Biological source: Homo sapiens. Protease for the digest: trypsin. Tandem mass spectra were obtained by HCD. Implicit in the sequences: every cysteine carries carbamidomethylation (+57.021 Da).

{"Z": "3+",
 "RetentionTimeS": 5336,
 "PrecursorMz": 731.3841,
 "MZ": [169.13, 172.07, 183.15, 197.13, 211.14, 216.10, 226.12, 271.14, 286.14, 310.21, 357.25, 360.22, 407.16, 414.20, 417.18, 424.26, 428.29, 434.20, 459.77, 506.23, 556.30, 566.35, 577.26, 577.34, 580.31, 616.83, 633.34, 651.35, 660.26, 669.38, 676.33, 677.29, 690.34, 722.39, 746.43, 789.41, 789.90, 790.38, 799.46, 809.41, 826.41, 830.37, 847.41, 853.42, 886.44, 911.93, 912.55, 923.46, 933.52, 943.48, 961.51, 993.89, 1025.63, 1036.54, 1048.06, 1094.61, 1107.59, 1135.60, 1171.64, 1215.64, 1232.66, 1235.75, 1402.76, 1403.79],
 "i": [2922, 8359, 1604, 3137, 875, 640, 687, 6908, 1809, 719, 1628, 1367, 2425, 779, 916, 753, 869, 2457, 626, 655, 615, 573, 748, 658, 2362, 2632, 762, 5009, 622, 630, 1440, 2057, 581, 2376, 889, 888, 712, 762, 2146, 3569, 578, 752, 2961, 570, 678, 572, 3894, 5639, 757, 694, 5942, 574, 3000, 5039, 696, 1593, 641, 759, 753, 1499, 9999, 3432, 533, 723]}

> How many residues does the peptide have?
20 residues long.

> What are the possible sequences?
[Carbamyl]-QVYQDLGIPVLNSAAGYNVK
Match confidence: very strong
Other possibilities: none close

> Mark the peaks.
  360.22 y3 +NVK
  580.31 y5 +GY
  651.35 y6 +A
  722.39 y7 +A
  809.41 y8 +S
  923.46 y9 +N
  1036.54 y10 +L
  1135.60 y11 +V
  1232.66 y12 +P
  616.83 y12(2+)
  1402.76 y14 +GI
  961.51 y18(2+)
  172.07 b1 +[Carbamyl]-Q
  271.14 b2 +V
  434.20 b3 +Y
  677.29 b5 +QD
  790.38 b6 +L
  1215.64 y12-NH3
  417.18 b3-NH3
  660.26 b5-NH3
  830.37 b7-NH3
  169.13 internal PV-CO
  183.15 internal IP-CO
  197.13 internal PV
  211.14 internal IP
  286.14 internal DLG
  310.21 internal IPV
  407.16 internal YQD
  414.20 internal QDLG
  424.26 internal PVLN
  506.23 internal VYQD

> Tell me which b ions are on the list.
b1, b2, b3, b5 and b6.

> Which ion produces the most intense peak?
For m/z 1232.66, the assignment is y12: the last 12 residues (PVLNSAAGYNVK), charge 1+.